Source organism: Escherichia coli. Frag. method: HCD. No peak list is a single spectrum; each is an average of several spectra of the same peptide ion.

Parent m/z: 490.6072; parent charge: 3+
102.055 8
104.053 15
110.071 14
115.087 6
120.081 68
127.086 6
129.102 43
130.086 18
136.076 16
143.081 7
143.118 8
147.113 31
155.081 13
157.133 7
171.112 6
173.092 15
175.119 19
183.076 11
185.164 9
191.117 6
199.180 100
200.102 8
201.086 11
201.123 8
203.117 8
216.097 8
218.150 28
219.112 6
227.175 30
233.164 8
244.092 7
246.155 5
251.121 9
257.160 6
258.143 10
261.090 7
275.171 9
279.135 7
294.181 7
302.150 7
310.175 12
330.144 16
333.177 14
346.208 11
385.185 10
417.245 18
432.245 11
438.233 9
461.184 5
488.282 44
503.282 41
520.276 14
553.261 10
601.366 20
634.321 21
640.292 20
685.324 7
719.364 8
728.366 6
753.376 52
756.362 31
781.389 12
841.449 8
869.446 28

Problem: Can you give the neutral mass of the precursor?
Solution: Neutral mass = 3 × (m/z − 1.00728) = 1468.800 Da.

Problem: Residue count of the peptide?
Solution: The peptide is 14 residues long.

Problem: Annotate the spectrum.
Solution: 102.06: immonium E | 129.10: y1-H2O | 130.09: y1-NH3 | 147.11: y1 | 216.10: a2 | 244.09: b2 | 257.16: y2-H2O | 258.14: y2-NH3 | 275.17: y2 | 346.21: y3 | 417.25: y4 | 488.28: y5 | 601.37: y6 | 685.32: b6 | 728.37: a7 | 756.36: b7 | 841.45: a8 | 869.45: b8

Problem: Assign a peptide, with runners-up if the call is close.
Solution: NEVRDAALIAAAQK, 0.99